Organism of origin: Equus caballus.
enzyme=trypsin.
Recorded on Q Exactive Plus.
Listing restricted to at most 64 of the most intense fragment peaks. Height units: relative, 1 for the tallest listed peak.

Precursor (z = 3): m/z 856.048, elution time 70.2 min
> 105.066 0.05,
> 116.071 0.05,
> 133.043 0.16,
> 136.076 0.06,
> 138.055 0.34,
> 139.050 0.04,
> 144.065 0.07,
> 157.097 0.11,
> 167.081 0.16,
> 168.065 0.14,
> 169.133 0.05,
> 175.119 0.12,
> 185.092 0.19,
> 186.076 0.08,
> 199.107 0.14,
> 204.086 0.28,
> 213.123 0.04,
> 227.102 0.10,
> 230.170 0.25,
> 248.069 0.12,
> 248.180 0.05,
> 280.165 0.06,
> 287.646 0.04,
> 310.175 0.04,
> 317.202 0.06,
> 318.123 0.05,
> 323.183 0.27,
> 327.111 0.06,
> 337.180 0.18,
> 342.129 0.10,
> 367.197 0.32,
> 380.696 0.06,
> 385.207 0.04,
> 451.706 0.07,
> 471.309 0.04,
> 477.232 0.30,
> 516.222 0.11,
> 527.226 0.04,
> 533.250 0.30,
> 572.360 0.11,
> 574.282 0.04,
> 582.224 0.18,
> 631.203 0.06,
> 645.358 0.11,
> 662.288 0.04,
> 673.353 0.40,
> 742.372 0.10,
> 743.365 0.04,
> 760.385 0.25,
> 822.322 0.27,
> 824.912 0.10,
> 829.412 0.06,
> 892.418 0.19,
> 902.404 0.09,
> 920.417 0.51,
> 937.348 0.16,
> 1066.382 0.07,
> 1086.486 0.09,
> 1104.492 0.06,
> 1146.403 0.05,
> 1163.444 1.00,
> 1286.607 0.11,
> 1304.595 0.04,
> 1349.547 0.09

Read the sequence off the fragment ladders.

Precursor record: m/z 856.048 | charge 3+ | neutral mass 2565.122 Da.

y series | from C-terminus | start H2O + H+ (19.018):
y1 175.119: +156.101 = R
y? 533.250: +358.131 = a stretch of undetermined residues
y? 662.288: +129.038 = E
y? 822.322: +160.034 = C(+57.02)
y? 937.348: +115.026 = D
y? 1066.382: +129.034 = E
y? 1163.444: +97.062 = P
y? 1349.547: +186.103 = a mass that would fit S + V
Subtract the last y ion from the whole peptide (MH+): 1216.58 = a stretch of undetermined residues

b-ion series, N-terminus onward, starting at 1.007 (a proton):
b1 317.202: +316.195 = S with the terminal +229.16
b2 477.232: +160.030 = C(+57.02)
b3 574.282: +97.050 = P
b4 673.353: +99.071 = V
b5 760.385: +87.032 = S
b6 920.417: +160.032 = C(+57.02)
b8 1104.492: +184.075 = a mass that would fit P + S

Joining the ladders at b 1104.492 and y 1349.547: 113.10 = L/I

Putting the steps together: [+229.1629]-SC[+57.0215]PVSC[+57.0215](184.075 Da)L(186.103 Da)PEDC[+57.0215]E(358.131 Da)R. This is not a full sequence. L is written for L/I.

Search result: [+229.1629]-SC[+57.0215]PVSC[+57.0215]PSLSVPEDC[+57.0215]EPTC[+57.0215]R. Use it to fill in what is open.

The gap of 184.075 is PS, calculated 184.085.
The gap of 186.103 is SV, calculated 186.100.
The gap of 358.131 is PTC[+57.0215], calculated 358.131.
Peptide mass: 2565.117 Da (calculated).

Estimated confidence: 99%
Labelled peaks:
  1163.444 y(9)
  920.417 b(6)
  673.353 b(4)
  477.232 b(2)
  533.250 y(4)
  822.322 y(6)
  760.385 b(5)
  230.170 cleaved tag
  892.418 a(6)
  185.092 internal-PS
  582.224 y(9)(2+)
  167.081 internal-PS-H2O
  133.043 imm(C(cam))
  937.348 y(7)
  199.107 internal-PT
  175.119 y(1)
  248.069 internal-SC[+57.0215]
  157.097 internal-PS-CO
  1286.607 b(10)-H2O
  516.222 y(4)-NH3
  645.358 a(4)
  342.129 internal-PED
  742.372 b(5)-H2O
  227.102 internal-PE
  1349.547 y(11)
  1086.486 b(8)-H2O
  902.404 b(6)-H2O
  1066.382 y(8)
  631.203 internal-PEDC[+57.0215]E
  1104.492 b(8)
  317.202 b(1)
  318.123 y(2)-NH3
  662.288 y(5)
  385.207 internal-PSLS
  574.282 b(3)